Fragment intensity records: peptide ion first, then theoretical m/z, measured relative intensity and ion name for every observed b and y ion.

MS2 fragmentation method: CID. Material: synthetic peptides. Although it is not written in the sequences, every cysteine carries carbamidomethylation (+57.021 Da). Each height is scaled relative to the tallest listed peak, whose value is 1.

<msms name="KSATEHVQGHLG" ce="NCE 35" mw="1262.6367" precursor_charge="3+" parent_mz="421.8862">
<m_z>189.1234 256.1348 305.6690 326.1823 327.6639 374.1985 377.1981 383.2037 388.2191 441.2274 469.7382 489.2436 511.2623 517.2617 524.7621 538.2676 568.2782 594.8096 610.3307 654.3206 753.3890</m_z>
<rel>0.10 0.04 0.08 0.06 0.14 0.10 0.12 0.08 0.04 0.02 0.08 0.10 0.16 0.08 0.29 0.67 1.00 0.06 0.08 0.06 0.02</rel>
<label>"y2" "y5^2" "y6^2" "y3" "b6^2" "y7^2" "b7^2" "y4" "b4" "b8^2" "b9^2" "y9^2" "y5" "b5" "y10^2" "b10^2" "y11^2" "b11^2" "y6" "b6" "b7"</label>
</msms>

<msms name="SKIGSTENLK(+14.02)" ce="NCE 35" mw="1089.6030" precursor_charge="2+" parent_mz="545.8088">
<m_z>216.1343 329.2183 386.2398 388.2554 438.2453 473.2718 502.2928 517.2980 618.3457 703.3621 705.3777 762.3992 875.4833 930.4891</m_z>
<rel>0.31 0.25 0.05 0.04 0.02 0.02 0.06 0.03 0.06 0.02 0.12 0.92 1.00 0.02</rel>
<label>"b2" "b3" "b4" "y3" "y8^2" "b5" "y9^2" "y4" "y5" "b7" "y6" "y7" "y8" "b9"</label>
</msms>

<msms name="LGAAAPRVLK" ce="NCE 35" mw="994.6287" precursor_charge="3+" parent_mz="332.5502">
<m_z>171.1128 242.1499 342.2318 377.7503 413.2689 441.7796</m_z>
<rel>0.07 0.01 0.03 0.09 0.34 1.00</rel>
<label>"b2" "b3" "y6^2" "y7^2" "y8^2" "y9^2"</label>
</msms>

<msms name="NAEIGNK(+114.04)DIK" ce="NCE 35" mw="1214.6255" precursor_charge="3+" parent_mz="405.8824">
<m_z>147.1128 186.0873 260.1969 309.1845 315.1299 366.2060 375.2238 394.7167 428.2140 451.2587 478.7253 485.2354 515.7800 535.2673 551.2986 599.2784 617.3617 788.4261</m_z>
<rel>0.04 0.13 0.32 0.02 0.07 0.02 0.08 1.00 0.04 0.25 0.21 0.01 0.47 0.03 0.20 0.02 0.01 0.02</rel>
<label>"y1" "b2" "y2" "y4^2" "b3" "y5^2" "y3" "y6^2" "b4" "y7^2" "b8^2" "b5" "y8^2" "b9^2" "y9^2" "b6" "y4" "y6"</label>
</msms>

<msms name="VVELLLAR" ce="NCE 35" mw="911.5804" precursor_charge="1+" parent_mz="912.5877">
<m_z>328.1867 359.2401 441.2708 472.3242 554.3548 585.4083 667.4389 714.4509 738.4760 813.5193</m_z>
<rel>0.12 0.03 0.23 0.04 0.24 1.00 0.11 0.03 0.05 0.02</rel>
<label>"b3" "y3" "b4" "y4" "b5" "y5" "b6" "y6" "b7" "y7"</label>
</msms>